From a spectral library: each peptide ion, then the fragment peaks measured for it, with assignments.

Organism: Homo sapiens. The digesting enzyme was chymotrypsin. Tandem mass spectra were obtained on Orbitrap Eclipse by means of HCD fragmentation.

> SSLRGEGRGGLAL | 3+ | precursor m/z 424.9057
120.0807 12
129.1021 41
132.1018 31 y1+
136.0756 9
147.0762 4 a2+
157.1335 4
173.1281 4
181.5666 5
182.0813 4
201.1230 6
203.1389 8 y2+
207.1131 7
216.1343 7
235.1188 5
304.1772 4
307.6848 4
428.2252 4
444.2547 4 b4+
465.2481 7
478.2767 4
479.2477 24 b10++
486.3385 4
512.7869 5
513.2796 7
517.3114 7
521.7915 100
527.7887 5
534.3403 16
535.2985 14
535.7900 32 b11++
548.3008 4
549.8206 12 y11++
557.3099 100
571.3068 25 b12++
593.3368 7 y12++
614.3619 9
630.3061 10
633.4081 32
670.3611 4
940.4560 15 b10-NH3+
Conf.: almost certain

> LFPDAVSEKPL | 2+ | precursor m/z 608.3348
120.0805 46 F immonium
129.1019 71
132.1015 18 y1+
136.0754 53
173.1282 90
181.5722 15
185.0919 16
187.1443 14
201.1232 43
213.0867 37
227.1749 30
229.1544 83 y2+
233.1647 79 a2+
240.1341 16
261.1599 20 b2+
284.1242 56 int. PDA
345.1759 15 int. SEK
355.1979 27 int. EKP
357.2507 18 y3+
383.1941 39 int. PDAV
478.2593 100 y9++
573.3242 36 y5+
581.2621 21
599.2690 19 int. PDAVSE
672.3912 21 y6+
727.3621 46
743.4313 33 y7+
766.3914 15
770.4173 25
771.4192 48
849.4254 14
858.4568 35 y8+
865.4608 17
884.4986 25
920.4542 25
955.5121 71 y9+
1012.5590 17
1013.5499 13
1014.5162 27
1032.5558 17
Conf.: almost certain